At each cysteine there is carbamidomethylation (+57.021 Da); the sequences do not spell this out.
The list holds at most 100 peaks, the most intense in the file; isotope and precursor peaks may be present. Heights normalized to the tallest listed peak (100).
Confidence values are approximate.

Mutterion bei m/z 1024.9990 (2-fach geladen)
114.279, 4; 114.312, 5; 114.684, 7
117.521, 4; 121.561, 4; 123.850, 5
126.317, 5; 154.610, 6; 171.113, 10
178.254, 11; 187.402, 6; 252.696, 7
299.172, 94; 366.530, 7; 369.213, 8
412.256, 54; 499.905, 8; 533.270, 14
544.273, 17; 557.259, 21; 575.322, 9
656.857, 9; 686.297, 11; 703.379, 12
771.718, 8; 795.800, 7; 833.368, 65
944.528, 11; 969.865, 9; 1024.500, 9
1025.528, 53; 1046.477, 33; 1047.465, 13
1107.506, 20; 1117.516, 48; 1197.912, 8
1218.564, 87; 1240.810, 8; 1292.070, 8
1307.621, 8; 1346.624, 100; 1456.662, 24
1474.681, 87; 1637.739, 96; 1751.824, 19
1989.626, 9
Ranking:
1. AVQLYQQTANVFENEER(+10) (high, 99%)
Mods: a heavy SILAC label on R17
Formula: C82[13C]6H135N21[15N]4O31
Precursor error: -0.2 ppm
Backbone bonds with an ion: 11 of 16
Protein match: Gamma-soluble NSF attachment protein (NAPG, Q99747)
Residues: 133-149
Measured neutral mass: 2047.983 Da
Peak annotations: 171.113 = b2 | 299.172 = b3 | 412.256 = b4 | 533.270 = int(QLYQ) | 557.259 = y4 | 575.322 = b5 | 686.297 = y5 | 703.379 = b6 | 833.368 = y6 | 1046.477 = y8 | 1117.516 = y9 | 1218.564 = y10 | 1346.624 = y11 | 1456.662 = y12-18 | 1474.681 = y12 | 1637.739 = y13

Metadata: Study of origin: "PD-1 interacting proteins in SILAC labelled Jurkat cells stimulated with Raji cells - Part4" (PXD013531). Sampled organism(s): Homo sapiens. Sample details: strain: Jurkat T cells with heavy-labelled Raji B cells; material: PD-1-OST affinity-purified complexes from cell lysate; extract: Strep-Tactin affinity purification. For digestion, trypsin was used. Tandem mass spectra were obtained on Orbitrap Fusion Lumos. Fragments with a clear isotope pattern were recalculated as singly charged ions.